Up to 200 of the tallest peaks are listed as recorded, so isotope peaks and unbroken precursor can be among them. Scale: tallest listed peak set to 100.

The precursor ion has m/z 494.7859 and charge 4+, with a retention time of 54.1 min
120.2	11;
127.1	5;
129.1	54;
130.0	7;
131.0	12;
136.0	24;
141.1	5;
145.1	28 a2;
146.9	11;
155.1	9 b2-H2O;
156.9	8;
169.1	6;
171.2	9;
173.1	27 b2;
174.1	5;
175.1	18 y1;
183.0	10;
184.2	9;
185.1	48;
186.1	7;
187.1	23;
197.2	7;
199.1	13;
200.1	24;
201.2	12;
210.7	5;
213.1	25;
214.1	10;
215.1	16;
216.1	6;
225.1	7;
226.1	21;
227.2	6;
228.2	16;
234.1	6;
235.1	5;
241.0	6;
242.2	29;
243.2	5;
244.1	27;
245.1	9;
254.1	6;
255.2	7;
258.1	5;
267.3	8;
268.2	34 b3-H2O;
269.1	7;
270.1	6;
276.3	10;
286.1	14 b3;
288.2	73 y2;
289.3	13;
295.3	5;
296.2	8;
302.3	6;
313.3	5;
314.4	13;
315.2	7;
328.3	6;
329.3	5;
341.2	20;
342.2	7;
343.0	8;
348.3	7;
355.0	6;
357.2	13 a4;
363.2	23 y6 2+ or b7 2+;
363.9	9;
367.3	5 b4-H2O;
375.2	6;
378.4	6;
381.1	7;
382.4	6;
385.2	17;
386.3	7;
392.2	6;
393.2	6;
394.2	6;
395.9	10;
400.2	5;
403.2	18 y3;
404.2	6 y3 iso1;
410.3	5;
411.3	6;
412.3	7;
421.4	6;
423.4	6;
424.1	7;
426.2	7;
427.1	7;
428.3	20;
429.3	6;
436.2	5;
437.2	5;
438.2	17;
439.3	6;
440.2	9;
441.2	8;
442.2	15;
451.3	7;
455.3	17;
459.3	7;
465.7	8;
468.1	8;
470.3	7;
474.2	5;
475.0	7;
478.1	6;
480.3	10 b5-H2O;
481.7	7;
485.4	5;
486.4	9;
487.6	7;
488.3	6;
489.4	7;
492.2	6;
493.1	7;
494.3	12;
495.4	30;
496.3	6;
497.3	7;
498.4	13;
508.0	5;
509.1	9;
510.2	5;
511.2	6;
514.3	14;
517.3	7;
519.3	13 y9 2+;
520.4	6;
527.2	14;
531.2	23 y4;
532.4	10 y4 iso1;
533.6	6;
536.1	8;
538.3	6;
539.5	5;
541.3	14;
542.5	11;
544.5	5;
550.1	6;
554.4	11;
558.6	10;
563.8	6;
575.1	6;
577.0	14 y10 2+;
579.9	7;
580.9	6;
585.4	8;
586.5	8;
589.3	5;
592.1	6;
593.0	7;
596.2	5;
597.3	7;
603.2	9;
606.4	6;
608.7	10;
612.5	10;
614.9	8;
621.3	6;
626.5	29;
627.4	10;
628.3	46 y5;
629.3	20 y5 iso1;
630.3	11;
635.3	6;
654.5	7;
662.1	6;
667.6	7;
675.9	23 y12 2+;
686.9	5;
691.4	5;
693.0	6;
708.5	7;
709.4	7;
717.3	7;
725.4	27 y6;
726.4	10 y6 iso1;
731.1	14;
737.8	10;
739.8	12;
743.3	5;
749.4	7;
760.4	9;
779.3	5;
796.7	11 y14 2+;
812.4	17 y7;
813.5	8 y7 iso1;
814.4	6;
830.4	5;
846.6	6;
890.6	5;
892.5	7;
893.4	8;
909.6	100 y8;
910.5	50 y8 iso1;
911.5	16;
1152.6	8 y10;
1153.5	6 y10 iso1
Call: ATLVLQVVDKPSPPQDLR
Match confidence: high, 99%
Mods: none | Formula: C88H150N24O27 | Mass error: +2.2 ppm | Explained intensity: 29% | Cleavages seen: 14 of 17 | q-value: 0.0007 | Species: Homo sapiens | Precursor neutral mass: 1975.114 Da | Residues the ladder does not order: A1-T2, L5-Q6

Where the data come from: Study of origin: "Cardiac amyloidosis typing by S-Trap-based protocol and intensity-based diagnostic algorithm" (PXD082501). The sample originates from Homo sapiens. Sample details: material: endomyocardial biopsy, amyloid-rich microdissected area; clinical group: cardiac amyloidosis; extract: S-Trap tryptic digest. Proteins were digested with trypsin. Peptides were fragmented with HCD and the spectra were recorded on Orbitrap Fusion. Fragment m/z values are accurate only to about 0.5.